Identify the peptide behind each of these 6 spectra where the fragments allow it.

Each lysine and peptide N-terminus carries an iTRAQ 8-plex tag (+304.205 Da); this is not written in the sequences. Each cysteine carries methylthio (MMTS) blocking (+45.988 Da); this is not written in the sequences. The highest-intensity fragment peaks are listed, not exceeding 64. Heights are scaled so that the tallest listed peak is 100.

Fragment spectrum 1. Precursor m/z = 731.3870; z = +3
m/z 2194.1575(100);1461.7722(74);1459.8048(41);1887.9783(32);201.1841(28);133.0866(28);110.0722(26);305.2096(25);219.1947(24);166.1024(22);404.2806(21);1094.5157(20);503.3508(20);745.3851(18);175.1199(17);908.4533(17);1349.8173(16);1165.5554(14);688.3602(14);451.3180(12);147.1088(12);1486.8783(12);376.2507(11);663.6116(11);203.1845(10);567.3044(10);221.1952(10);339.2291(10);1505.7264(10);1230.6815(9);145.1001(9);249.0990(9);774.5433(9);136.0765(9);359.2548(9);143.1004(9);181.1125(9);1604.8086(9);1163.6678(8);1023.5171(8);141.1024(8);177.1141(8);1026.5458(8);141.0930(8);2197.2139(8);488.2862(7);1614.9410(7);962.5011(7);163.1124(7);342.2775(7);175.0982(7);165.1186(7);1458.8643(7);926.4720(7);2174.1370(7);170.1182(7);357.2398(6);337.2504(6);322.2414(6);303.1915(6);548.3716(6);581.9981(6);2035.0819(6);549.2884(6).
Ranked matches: none found

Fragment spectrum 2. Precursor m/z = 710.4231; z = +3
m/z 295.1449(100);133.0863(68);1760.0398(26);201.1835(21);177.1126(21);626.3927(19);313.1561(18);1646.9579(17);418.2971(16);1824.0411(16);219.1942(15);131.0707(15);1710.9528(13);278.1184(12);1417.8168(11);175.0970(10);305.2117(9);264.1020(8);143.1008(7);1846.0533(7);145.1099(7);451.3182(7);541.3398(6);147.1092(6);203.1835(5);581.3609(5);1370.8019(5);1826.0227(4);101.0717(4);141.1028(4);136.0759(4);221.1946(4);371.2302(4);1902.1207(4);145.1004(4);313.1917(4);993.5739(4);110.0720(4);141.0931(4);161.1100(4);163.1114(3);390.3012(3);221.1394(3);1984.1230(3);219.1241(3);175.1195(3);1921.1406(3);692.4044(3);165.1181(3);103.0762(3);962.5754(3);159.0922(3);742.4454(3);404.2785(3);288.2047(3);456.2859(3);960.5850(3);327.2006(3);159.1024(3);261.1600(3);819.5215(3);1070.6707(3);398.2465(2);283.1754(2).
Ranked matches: no confident match

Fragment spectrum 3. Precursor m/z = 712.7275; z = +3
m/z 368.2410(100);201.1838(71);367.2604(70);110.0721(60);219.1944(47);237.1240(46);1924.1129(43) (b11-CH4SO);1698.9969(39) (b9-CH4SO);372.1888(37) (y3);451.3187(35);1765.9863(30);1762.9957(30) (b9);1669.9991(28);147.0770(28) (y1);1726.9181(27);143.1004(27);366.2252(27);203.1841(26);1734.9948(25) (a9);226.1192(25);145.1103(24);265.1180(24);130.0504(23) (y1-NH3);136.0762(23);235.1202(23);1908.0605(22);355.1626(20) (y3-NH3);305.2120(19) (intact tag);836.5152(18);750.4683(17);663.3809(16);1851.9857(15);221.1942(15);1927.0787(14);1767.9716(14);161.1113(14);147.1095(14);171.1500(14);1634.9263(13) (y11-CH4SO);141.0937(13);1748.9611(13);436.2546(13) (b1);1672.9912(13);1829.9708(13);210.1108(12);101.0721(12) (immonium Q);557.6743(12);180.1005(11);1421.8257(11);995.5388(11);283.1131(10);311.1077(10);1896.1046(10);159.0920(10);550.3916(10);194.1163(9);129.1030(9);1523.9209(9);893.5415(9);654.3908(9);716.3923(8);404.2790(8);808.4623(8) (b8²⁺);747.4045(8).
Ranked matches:
#1 MSM(ox)KIRPFFPQQ via the M+2 peak: toss-up, 45%
#2 another sequence or form: toss-up, 55%

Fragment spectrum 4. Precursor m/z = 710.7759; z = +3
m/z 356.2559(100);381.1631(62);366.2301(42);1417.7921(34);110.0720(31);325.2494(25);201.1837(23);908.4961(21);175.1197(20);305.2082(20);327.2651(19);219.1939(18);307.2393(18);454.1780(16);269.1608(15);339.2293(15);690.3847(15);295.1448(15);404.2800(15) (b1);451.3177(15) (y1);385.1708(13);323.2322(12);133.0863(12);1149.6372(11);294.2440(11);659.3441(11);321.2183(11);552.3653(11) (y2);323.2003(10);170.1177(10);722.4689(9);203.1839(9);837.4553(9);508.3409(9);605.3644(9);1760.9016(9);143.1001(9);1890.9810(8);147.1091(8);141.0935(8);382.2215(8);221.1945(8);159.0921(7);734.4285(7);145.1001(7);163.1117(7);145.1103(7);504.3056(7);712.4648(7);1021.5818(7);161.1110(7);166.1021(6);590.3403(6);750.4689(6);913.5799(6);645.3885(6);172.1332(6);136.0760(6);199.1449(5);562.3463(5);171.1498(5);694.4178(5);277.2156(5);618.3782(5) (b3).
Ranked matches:
#1 VVDVLDSIKTK via the M+1 peak: toss-up, 45%
#2 another sequence or form: toss-up, 55%

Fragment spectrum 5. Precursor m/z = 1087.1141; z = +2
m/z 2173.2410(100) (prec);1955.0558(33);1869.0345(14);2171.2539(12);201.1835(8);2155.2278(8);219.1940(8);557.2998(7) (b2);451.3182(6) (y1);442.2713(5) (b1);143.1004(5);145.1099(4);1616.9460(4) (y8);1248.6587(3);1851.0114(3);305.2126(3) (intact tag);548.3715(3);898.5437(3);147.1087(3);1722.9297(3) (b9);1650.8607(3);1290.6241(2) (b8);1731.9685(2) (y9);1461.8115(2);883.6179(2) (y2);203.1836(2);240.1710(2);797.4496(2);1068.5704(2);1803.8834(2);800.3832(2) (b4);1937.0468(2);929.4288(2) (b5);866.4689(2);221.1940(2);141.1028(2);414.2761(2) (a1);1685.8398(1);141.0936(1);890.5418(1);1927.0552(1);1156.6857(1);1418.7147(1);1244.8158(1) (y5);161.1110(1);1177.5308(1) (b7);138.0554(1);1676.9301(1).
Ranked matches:
#1 HDNEETFLKK: very likely, 90%
Mods: only the fixed ones
From protein: Albumin (ALB, P02768)
Organism: Homo sapiens

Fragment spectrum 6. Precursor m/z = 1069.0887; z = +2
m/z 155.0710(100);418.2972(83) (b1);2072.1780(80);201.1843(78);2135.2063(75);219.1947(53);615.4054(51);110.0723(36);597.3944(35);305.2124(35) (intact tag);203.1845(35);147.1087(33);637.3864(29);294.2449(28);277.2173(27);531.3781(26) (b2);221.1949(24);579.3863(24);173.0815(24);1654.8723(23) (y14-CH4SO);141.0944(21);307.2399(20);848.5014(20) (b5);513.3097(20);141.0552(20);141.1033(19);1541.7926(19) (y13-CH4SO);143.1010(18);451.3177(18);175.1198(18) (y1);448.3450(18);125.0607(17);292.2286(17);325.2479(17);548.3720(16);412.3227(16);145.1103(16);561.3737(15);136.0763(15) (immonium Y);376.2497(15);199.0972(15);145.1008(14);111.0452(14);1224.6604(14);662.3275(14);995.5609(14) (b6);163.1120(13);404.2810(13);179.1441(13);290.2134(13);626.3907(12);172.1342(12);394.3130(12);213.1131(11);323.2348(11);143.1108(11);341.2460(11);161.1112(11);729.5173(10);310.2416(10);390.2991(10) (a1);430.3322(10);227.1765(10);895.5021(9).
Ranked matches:
#1 IITTDFPLYFVIM(ox)SR via the M+1 peak: toss-up, 50%
#2 another sequence or form: toss-up, 50%

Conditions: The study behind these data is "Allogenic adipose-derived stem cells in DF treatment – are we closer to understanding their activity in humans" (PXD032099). Taxon: Homo sapiens. Proteolysis was carried out with trypsin. Instrument of acquisition: Q Exactive. Note that fragments of known charge are reported as if singly charged.